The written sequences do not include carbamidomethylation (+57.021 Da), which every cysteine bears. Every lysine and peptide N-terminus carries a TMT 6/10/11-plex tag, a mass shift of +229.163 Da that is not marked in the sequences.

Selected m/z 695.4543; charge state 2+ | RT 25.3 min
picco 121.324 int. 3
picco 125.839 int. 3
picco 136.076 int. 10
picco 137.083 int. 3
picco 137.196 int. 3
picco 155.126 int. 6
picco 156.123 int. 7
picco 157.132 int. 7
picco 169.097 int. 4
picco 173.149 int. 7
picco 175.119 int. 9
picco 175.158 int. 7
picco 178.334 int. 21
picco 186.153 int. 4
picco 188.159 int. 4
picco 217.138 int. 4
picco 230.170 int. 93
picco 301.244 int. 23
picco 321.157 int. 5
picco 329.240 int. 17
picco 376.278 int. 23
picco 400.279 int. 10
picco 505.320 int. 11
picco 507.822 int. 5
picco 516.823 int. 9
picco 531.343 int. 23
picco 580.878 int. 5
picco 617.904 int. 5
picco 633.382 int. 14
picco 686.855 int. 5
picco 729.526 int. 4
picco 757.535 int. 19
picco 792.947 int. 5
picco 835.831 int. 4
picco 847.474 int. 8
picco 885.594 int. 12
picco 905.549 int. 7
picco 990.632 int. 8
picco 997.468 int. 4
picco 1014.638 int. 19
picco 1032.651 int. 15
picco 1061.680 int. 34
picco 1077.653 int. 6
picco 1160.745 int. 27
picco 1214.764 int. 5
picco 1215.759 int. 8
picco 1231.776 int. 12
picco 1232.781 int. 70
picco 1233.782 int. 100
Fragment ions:
376.278 → y1 +K
505.320 → y2 +E
990.632 → y5 +AGK
1061.680 → y6 +A
531.343 → y6(2+)
329.240 → b1 +V
400.279 → b2 +A
885.594 → b5 +AGK
1014.638 → b6 +E
507.822 → b6(2+)
301.244 → a1
230.170 → whole tag
Peptide: VAAGKEK, 70%
Measured neutral mass: 1388.894 Da

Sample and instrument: The sample derives from Homo sapiens. Sample details: material: cultured cells. Enzyme used for proteolysis: trypsin. Acquisition: HCD on Orbitrap Fusion Lumos.